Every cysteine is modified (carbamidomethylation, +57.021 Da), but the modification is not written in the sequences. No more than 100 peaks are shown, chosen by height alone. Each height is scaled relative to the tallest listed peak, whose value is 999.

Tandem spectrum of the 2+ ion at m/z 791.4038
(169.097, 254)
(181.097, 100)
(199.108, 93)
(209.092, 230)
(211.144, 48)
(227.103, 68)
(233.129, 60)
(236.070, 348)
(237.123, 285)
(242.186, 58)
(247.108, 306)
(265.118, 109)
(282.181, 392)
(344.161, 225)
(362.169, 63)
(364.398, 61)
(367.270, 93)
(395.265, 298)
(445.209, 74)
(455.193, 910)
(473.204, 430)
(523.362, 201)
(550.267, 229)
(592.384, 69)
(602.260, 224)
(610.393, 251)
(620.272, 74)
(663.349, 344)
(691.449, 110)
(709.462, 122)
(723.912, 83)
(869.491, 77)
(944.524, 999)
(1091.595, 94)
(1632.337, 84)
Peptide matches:
- EPYTFPAILKSVCG (90%)
Modified residues: only the fixed ones
Elemental formula: C73H112N16O21S
Error: +1.4 ppm
Explained intensity: 55%
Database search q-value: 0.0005
Organism: Mus musculus
Observed mass: 1580.793 Da
Order not fixed by the main ion series: E1-P2, Y3-T4, P6-I8, K10-V12, C13-G14
Ions assigned: 199.108 a2, 209.092 b2-H2O, 227.103 b2, 236.070 y2, 282.181 internal PAI, 362.169 a3, 395.265 internal PAIL, 473.204 b4-H2O, 523.362 internal PAILK, 550.267 y5, 610.393 internal PAILKS, 620.272 b5-H2O, 663.349 y6, 944.524 y9, 1091.595 y10

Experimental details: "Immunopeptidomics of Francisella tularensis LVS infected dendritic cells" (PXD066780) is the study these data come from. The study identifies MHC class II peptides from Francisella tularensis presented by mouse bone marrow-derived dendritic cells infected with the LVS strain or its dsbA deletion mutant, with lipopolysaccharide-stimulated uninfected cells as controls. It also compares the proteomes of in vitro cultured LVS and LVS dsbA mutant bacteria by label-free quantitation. The analysis was done without digesting the sample with a protease. Acquired on Q Exactive.